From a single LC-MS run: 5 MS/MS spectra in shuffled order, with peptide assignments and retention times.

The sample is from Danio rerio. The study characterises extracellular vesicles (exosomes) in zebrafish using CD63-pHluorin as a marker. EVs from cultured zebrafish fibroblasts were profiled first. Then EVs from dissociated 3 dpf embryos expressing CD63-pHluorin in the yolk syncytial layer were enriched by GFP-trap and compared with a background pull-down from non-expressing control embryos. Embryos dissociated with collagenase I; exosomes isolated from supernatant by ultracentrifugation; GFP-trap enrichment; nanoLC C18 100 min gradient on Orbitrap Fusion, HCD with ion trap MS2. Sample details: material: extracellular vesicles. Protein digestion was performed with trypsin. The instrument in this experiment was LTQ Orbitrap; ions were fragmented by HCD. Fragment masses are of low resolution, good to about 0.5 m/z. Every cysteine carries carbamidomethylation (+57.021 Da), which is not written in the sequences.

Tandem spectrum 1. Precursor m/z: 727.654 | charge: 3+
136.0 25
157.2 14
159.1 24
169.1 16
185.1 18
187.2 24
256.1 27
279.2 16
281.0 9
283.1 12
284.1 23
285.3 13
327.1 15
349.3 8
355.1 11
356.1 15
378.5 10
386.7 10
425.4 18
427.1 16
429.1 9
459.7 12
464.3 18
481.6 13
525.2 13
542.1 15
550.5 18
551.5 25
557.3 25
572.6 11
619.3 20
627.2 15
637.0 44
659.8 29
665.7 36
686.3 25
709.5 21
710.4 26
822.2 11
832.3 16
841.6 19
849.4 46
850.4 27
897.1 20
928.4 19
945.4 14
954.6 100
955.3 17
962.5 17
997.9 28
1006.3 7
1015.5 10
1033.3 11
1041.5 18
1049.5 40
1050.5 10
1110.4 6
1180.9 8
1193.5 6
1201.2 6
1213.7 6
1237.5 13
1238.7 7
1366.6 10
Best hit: VSSPEEGEEGMSLYESWHK
How sure: 0.99
Fragment ions: Imm-Y (136.0); Imm-W (159.1); b2-18 (169.1); b2 (187.2); b3-18 (256.1); y4(2+) (279.2); y2 (284.1); y4 (557.3); y10(2+) (619.3); y16(3+) (637.0); y17(3+) (665.7); y5 or b7 (686.3); y14(2+) (841.6); y6 (849.4); y6 isotope (850.4); y15-18(2+) (897.1); y7-17 or y16-18(2+) (945.4); y16(2+) (954.6); y7 (962.5); y17(2+) (997.9); y18(2+) (1041.5); y8 (1049.5); y8 isotope (1050.5); y10 (1237.5); y11 (1366.6)
Recorded at 72.2 min

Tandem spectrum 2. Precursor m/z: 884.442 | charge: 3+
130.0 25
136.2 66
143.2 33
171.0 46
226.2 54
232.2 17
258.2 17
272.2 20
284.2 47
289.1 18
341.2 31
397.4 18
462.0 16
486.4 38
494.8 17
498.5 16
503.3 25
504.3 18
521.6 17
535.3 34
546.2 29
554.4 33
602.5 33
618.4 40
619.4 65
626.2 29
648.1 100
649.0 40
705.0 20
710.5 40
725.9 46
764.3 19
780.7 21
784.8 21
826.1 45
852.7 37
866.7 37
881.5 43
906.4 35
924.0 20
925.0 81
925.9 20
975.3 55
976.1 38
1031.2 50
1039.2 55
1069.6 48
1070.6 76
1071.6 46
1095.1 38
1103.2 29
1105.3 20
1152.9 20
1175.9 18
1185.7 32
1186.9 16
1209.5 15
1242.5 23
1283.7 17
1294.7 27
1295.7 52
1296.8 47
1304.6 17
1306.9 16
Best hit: VALYQQTSTYSDPQPAHEIFSLR
How sure: 0.99
Fragment ions: Imm-Y (136.2); a2 (143.2); b2 (171.0); b3 (284.2); y9(2+) (535.3); y14(3+) (554.4); y11(2+) (648.1); y6 (764.3); y17(2+) (975.3); y18(2+) (1039.2); y9 (1069.6); y19(2+) (1103.2); b11 (1242.5); y11 (1294.7)
Recorded at 91.4 min

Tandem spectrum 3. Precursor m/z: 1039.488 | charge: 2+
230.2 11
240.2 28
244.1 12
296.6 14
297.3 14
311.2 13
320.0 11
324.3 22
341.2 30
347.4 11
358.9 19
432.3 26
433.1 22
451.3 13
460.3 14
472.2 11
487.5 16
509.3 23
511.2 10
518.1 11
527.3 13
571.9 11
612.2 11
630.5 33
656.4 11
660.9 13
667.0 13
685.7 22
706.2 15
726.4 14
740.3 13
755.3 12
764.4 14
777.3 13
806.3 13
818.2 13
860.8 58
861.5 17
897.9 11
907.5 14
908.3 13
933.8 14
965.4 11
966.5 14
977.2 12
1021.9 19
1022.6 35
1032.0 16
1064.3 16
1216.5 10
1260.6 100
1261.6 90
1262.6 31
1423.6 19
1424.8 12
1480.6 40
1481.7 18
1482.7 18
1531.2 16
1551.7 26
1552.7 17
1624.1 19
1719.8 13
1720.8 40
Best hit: ETQPAAGYPVVCVTSCNPK
How sure: 0.99
Fragment ions: y2 (244.1); y3-17 or b3-18 (341.2); b5-18 (509.3); y4 (518.1); b5 (527.3); y11(2+) (630.5); y6 (706.2); b8 (818.2); y16(2+) (860.8); y8 (965.4); y9 (1064.3); y11 (1260.6); y11 isotope (1261.6); y12 (1423.6); y12 isotope (1424.8); y13 (1480.6); y13 isotope (1481.7); y14 (1551.7); y14 isotope (1552.7); y16 (1719.8); b16 (1720.8)
Recorded at 64.4 min

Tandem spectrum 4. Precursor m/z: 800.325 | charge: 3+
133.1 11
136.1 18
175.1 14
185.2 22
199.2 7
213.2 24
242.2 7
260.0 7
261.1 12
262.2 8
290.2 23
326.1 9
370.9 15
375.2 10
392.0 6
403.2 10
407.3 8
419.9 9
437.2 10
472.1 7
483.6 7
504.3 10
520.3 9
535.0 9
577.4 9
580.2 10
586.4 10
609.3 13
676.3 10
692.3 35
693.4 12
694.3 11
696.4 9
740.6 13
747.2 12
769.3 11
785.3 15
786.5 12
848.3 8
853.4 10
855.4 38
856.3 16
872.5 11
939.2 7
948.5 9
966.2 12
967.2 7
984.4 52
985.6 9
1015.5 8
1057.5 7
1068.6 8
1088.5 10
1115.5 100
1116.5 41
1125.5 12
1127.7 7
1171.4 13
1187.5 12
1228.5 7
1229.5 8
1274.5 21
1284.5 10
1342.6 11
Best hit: CEFTACCQNIMEYGMETVR
How sure: 0.99
Fragment ions: a1 (133.1); Imm-Y (136.1); y1 (175.1); b2 (290.2); y3 (375.2); b3 (437.2); y4 (504.3); b9-18(2+) (577.4); b9(2+) (586.4); b5 (609.3); y6 (692.3); y6 isotope (693.4); b6 (769.3); y7 (855.4); y7 isotope (856.3); b15(2+) (948.5); y8 (984.4); y8 isotope (985.6); b8 (1057.5); y9 (1115.5); y9 isotope (1116.5); b9 (1171.4); y10 (1228.5); b10 (1284.5); y11 (1342.6)
Recorded at 96.8 min

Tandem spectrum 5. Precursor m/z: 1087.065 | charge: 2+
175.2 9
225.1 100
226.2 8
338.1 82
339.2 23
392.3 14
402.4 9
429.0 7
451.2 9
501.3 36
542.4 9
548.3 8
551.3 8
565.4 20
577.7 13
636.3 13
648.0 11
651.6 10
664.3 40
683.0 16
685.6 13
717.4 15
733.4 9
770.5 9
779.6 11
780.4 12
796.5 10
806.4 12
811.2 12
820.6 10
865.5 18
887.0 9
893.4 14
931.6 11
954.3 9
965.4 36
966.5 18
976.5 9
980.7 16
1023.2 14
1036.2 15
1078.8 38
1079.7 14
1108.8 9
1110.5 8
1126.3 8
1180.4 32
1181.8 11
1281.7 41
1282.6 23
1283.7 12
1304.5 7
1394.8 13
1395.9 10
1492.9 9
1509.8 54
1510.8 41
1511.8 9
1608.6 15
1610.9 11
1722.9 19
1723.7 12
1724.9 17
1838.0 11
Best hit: SHILNVDITSQTFTDVNLR
How sure: 0.99
Fragment ions: y1 (175.2); b2 (225.1); b3 (338.1); y3 (402.4); b4 (451.2); y4 (501.3); b5-17 (548.3); b5 (565.4); a6 (636.3); b6 (664.3); y6 (717.4); b14(2+) or b7 (779.6); y8 (965.4); y8 isotope (966.5); b9-17 (976.5); precursor-17(2+) (1078.8); y10 (1180.4); y11 (1281.7); y11 isotope (1282.6); y12 (1394.8); y12 isotope (1395.9); y13 (1509.8); y13 isotope (1510.8); y14 (1608.6); y15 (1722.9); y15 isotope (1723.7)
Recorded at 97.2 min